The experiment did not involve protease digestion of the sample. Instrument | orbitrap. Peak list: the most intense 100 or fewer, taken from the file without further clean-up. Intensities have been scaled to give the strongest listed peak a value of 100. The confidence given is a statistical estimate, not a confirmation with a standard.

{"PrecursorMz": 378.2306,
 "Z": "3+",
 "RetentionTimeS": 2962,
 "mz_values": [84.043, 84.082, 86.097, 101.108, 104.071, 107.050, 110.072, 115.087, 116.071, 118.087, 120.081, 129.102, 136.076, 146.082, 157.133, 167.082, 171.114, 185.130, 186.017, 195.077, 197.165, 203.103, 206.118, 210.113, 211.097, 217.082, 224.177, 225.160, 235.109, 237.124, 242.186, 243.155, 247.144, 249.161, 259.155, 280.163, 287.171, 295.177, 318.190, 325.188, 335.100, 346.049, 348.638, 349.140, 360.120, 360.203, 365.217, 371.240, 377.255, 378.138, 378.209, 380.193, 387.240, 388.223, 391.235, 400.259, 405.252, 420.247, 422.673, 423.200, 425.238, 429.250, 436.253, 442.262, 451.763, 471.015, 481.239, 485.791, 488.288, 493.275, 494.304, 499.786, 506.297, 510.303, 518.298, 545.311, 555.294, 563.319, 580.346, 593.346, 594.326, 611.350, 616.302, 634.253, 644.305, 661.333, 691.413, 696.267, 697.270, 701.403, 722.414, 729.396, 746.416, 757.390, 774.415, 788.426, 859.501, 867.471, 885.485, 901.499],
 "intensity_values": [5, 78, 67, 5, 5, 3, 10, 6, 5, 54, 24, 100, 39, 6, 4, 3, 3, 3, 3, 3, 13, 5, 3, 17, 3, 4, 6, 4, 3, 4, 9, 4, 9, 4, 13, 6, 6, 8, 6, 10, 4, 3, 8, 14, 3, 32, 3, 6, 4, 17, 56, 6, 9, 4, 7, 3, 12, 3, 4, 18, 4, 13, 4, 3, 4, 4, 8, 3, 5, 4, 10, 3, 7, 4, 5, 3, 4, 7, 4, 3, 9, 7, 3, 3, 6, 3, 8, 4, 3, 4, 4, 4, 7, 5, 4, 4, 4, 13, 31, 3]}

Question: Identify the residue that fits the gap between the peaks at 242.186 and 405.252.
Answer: With a residue mass of 163.063, tyrosine (Y) matches the gap of 163.066.

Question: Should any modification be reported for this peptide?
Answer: None.

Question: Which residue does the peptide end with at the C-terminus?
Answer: The residue is valine (V).

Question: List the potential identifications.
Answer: KLYTGKPNLV
How sure: 0.99

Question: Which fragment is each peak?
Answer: y1 = 118.09; y4 = 442.26; b2 = 242.19; b3 = 405.25; b4 = 506.30; b5 = 563.32; b6 = 691.41; b8 2+ = 451.76; y4-NH3 = 425.24; b2-H2O = 224.18; b2-NH3 = 225.16; b3-H2O = 387.24; b3-NH3 = 388.22; b4-H2O = 488.29; b5-H2O = 545.31; b8-NH3 = 885.49; b9-NH3 2+ = 499.79; a1 = 101.11; int TGK = 287.17; int PNL = 325.19; Imm-K-NH3 = 84.08; Imm-L/I = 86.10; Imm-Y = 136.08

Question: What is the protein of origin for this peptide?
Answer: Ergosterol biosynthetic protein 28 homolog (ERG28, Q9UKR5), residues 36 to 45.

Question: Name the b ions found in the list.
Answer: b2, b3, b4, b5, b6 and b8.

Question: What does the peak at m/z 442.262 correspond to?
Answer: mz=442.262; ion=y4; description=the last 4 residues (PNLV), charge 1+